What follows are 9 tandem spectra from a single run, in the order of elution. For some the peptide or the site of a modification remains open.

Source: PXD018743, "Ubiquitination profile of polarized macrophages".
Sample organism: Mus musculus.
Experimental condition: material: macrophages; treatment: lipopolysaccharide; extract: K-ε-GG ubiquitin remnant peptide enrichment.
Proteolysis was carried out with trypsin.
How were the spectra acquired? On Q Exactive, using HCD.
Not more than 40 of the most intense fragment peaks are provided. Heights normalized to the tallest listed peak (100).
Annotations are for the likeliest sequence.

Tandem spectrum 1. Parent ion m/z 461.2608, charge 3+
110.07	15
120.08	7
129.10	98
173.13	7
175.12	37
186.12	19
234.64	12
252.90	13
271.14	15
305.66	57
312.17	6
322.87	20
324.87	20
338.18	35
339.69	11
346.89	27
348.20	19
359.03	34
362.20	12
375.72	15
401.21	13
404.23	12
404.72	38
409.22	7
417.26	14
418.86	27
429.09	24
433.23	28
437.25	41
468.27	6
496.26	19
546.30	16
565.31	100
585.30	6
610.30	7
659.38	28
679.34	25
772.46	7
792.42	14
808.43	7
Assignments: {"175.12": "y1 +R", "417.26": "y2 +K(gg)", "546.30": "y3 +E", "659.38": "y4 +I", "772.46": "y5 +I", "496.26": "b4", "610.30": "b5 +N", "305.66": "b5++", "362.20": "b6++ +I", "468.27": "a4", "110.07": "imm. H"}
Candidate peptides:
1. RTTHNIIEK(gg)R | very high, 99%

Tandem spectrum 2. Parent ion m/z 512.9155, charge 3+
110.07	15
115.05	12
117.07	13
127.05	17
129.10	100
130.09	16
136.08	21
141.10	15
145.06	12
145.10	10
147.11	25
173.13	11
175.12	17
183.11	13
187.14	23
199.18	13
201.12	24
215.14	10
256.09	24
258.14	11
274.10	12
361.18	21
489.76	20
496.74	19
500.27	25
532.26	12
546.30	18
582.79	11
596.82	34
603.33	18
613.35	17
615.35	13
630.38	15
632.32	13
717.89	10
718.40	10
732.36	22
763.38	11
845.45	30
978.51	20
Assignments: {"175.12": "y1 +R", "361.18": "y3 +GE", "603.33": "y4 +K(gg)", "732.36": "y5 +E", "845.45": "y6 +L", "496.74": "y7++ +M(ox)", "532.26": "y8++ +A", "582.79": "y9++ +T", "632.32": "y10++ +V", "145.06": "b2 +GS", "274.10": "b3 +E", "127.05": "b2-H2O", "256.09": "b3-H2O", "117.07": "a2"}
Candidate peptides:
1. GSEVTAM(ox)LEK(gg)GER | very high, 99%

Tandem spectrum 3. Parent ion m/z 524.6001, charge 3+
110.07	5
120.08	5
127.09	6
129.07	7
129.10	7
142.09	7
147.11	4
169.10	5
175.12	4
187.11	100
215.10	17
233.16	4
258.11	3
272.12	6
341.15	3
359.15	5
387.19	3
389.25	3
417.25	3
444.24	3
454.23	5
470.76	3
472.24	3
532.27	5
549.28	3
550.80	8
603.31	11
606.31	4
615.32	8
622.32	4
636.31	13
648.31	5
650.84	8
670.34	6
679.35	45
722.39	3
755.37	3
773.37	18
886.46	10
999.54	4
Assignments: {"147.11": "y1 +K", "389.25": "y2 +K(gg)", "549.28": "y3 +C(cam)", "636.31": "y4 +S", "773.37": "y5 +H", "387.19": "y5++", "886.46": "y6 +L", "999.54": "y7 +L", "550.80": "y8++ +T", "615.32": "y9++ +E", "650.84": "y10++ +A", "679.35": "y11++ +G", "215.10": "b2 +DV", "272.12": "b3 +G", "129.10": "y1-H2O", "606.31": "y9-H2O++", "670.34": "y11-H2O++", "187.11": "a2", "129.07": "internal GA", "258.11": "internal GAE", "359.15": "internal GAET", "110.07": "imm. H"}
Candidate peptides:
1. DVGAETLLHSC(cam)K(gg)K | very high, 99%

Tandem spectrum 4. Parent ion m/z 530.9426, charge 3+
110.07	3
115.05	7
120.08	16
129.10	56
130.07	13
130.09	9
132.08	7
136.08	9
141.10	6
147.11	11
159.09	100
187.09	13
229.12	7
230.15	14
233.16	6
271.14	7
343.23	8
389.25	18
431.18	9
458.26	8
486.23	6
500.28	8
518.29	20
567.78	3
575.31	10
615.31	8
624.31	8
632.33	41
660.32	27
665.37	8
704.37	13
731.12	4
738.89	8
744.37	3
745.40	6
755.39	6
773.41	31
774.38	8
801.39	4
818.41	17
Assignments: {"147.11": "y1 +K", "389.25": "y2 +K(gg)", "518.29": "y3 +E", "632.33": "y4 +N", "818.41": "y5 +W", "230.15": "b2 +TK", "343.23": "b3 +I", "458.26": "b4 +D", "660.32": "b6 +SD", "773.41": "b7 +L", "129.10": "y1-H2O", "130.09": "y1-NH3", "500.28": "y3-H2O", "615.31": "y4-NH3", "801.39": "y5-NH3", "755.39": "b7-H2O", "229.12": "internal ID", "431.18": "internal IDSD", "486.23": "internal NEK(gg)", "159.09": "imm. W"}
Candidate peptides:
1. TKIDSDLWNEK(gg)K | very high, 99%

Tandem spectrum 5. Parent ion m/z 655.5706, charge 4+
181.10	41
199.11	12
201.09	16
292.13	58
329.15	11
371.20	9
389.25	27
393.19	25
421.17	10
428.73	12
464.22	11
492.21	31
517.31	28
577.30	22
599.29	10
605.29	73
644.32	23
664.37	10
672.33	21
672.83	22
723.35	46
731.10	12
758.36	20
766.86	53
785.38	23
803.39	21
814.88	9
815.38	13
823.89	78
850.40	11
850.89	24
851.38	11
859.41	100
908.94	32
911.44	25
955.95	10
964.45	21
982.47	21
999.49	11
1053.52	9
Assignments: {"389.25": "y2 +K(gg)K", "517.31": "y4 +GA", "664.37": "y5 +F", "911.44": "y7 +SC(cam)", "982.47": "y8 +A", "1053.52": "y9 +A", "644.32": "y11++ +PH", "672.83": "y12++ +G", "723.35": "y13++ +T", "766.86": "y14++ +S", "823.89": "y15++ +N", "859.41": "y16++ +A", "908.94": "y17++ +V", "672.33": "y19+++ +PT", "292.13": "b2 +YQ", "421.17": "b3 +E", "492.21": "b4 +A", "605.29": "b5 +L", "803.39": "b7 +PT", "964.45": "y8-H2O", "758.36": "y14-NH3++", "814.88": "y15-H2O++", "815.38": "y15-NH3++", "850.40": "y16-H2O++", "850.89": "y16-NH3++", "999.49": "y19-NH3++", "785.38": "b7-H2O", "577.30": "a5", "181.10": "internal PT-H2O", "199.11": "internal PT", "201.09": "internal EA", "329.15": "internal QEA", "371.20": "internal GAK(gg)"}
Candidate peptides:
1. YQEALPTVANSTGPHAASC(cam)FGAK(gg)K | high, 95%

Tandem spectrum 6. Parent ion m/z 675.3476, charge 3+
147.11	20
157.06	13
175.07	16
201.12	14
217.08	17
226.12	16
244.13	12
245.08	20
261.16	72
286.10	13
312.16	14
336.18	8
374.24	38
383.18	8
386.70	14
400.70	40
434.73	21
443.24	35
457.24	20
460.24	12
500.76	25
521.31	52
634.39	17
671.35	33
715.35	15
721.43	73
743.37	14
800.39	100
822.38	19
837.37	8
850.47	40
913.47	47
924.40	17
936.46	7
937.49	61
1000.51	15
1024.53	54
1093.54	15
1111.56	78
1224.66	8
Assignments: {"147.11": "y1 +K", "261.16": "y2 +N", "374.24": "y3 +I", "521.31": "y4 +F", "634.39": "y5 +L", "721.43": "y6 +S", "850.47": "y7 +E", "937.49": "y8 +S", "1024.53": "y9 +S", "1111.56": "y10 +S", "1224.66": "y11 +L", "671.35": "b5", "336.18": "b5++", "800.39": "b6 +E", "400.70": "b6++", "913.47": "b7 +L", "457.24": "b7++", "1000.51": "b8 +S", "500.76": "b8++", "244.13": "y2-NH3", "1093.54": "y10-H2O", "743.37": "b13-H2O++", "157.06": "internal SS-H2O", "175.07": "internal SS", "201.12": "internal LS", "217.08": "internal SE", "245.08": "internal DE"}
Candidate peptides:
1. KK(gg)GQDELSSSESLFINK | moderate, 65%
2. K(gg)KGQDELSSSESLFINK | very low, 30%
The site of the modification is ambiguous.

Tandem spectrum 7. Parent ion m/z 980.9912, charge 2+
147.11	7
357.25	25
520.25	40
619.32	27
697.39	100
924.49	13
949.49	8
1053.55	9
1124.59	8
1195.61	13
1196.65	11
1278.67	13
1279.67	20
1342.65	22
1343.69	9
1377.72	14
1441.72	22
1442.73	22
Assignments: {"147.11": "y1 +K", "357.25": "y3 +PL", "697.39": "y6 +PEN", "1053.55": "y9 +ENI", "1124.59": "y10 +A", "1195.61": "y11 +A", "1342.65": "y12 +M(ox)", "1441.72": "y13 +V", "520.25": "b3 +NYK(gg)", "619.32": "b4 +V", "1377.72": "y13-CH4SO", "1442.73": "y13 M+1"}
Candidate peptides:
1. NYK(gg)VM(ox)AAENIPENPLK | high, 90%

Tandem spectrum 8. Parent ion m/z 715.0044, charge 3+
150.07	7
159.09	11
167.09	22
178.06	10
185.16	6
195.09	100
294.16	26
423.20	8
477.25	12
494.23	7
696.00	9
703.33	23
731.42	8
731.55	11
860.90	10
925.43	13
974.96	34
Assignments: {"477.25": "y4", "703.33": "y11++", "860.90": "y14++ +AML", "925.43": "y15++ +E", "974.96": "y16++ +V", "696.00": "y17+++ +H", "195.09": "b2 +GH", "294.16": "b3 +V", "423.20": "b4 +E", "494.23": "b5 +A", "167.09": "a2", "159.09": "imm. W"}
Candidate peptides:
1. GHVEAMLK(gg)DFHTADGSWK | high, 90%

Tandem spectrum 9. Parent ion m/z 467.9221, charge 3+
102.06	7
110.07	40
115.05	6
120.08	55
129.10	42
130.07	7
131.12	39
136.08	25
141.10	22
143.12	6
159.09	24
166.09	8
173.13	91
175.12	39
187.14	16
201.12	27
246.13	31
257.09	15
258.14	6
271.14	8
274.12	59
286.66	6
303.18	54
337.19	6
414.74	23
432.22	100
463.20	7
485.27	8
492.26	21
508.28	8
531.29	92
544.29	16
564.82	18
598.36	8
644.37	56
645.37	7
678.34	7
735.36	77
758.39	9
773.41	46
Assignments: {"175.12": "y1 +R", "303.18": "y2 +Q", "432.22": "y3 +E", "531.29": "y4 +V", "644.37": "y5 +L", "773.41": "y6 +E", "508.28": "y7++ +K(gg)", "564.82": "y8++ +L", "274.12": "b2 +LC(cam)", "758.39": "b5 +LK(gg)E", "246.13": "a2", "485.27": "internal LK(gg)E", "598.36": "internal LK(gg)EL", "102.06": "imm. E"}
Candidate peptides:
1. LC(cam)LK(gg)ELVEQR | very high, 99%